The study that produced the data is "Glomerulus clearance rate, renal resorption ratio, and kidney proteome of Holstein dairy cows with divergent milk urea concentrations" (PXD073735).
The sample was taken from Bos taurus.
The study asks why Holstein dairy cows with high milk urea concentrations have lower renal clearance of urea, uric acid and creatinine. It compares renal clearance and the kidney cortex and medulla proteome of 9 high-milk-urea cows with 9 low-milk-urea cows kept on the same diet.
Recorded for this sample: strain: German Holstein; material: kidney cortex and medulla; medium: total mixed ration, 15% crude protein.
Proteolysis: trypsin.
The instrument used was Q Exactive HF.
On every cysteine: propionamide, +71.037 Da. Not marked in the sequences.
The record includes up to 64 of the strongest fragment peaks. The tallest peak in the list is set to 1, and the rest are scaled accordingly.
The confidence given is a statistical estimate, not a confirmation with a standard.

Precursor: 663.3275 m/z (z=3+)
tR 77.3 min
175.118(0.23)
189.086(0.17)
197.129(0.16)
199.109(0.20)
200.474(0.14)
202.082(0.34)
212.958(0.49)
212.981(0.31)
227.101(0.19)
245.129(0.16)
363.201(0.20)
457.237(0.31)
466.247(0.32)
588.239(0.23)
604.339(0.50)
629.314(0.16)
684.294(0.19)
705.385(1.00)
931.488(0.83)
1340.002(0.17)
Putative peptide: DTANWLEINPETGAISTR (prob. 0.90)
Modified residues: none | Formula: C85H134N24O31 | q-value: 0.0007 | From protein: Cadherin-1 (CDH1, Q6R8F2) | Protein positions: 528-545
Interpreted peaks: y1 175.118 | a2 189.086 | internal-PE-28 199.109 | internal-PE 227.101 | y3 363.201 | y9-18^2 457.237 | y9^2 466.247 | b5 588.239 | y6 604.339 | b6-17 684.294 | y7 705.385 | y9 931.488